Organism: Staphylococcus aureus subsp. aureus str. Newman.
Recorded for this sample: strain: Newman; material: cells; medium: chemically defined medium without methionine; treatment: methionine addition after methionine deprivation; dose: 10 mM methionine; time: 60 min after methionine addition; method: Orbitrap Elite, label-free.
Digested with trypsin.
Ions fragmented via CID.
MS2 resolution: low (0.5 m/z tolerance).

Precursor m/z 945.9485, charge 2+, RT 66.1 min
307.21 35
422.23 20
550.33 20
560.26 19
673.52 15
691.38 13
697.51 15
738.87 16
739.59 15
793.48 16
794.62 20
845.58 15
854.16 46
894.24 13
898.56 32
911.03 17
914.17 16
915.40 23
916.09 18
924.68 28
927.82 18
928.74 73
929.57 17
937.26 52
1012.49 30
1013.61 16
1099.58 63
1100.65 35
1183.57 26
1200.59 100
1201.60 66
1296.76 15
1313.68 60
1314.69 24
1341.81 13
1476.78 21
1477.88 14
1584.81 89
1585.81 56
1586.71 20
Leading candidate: ALTEYLTSNSNFKDC[+57.0215]K
Certainty: 0.99
Other candidates: nothing close
Mods: carbamidomethylation on C15
Elemental formula: C81H127N21O29S
Matched intensity: 74%
Cleavages seen: 11 of 15
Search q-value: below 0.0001
Precursor neutral mass: 1889.882 Da
Residues the ladder does not order: A1-L2, T3-E4, S10-N11, C15-K16
Labelled peaks:
y(2) +C[+57.0215]K 307.21
y(3) +D 422.23
y(5) +FK 697.51
y(7) +SN 898.56
y(8) +N 1012.49
y(9) +S 1099.58
y(10) +T 1200.59
y(11) +L 1313.68
y(12) +Y 1476.78
y(12) 2+ 738.87
y(14) 2+ +TE 854.16
b(6) 691.38
b(12) 1341.81
b(14) +KD 1584.81
y(10)-NH3 1183.57
y(13)-H2O 2+ 794.62
b(5)-H2O 560.26
b(6)-H2O 673.52
parent-H2O 2+ 937.26
y(8) 13C 1013.61
y(9) 13C 1100.65
y(10) 13C 1201.60
y(11) 13C 1314.69
y(12) 13C 1477.88
b(14) 13C 1585.81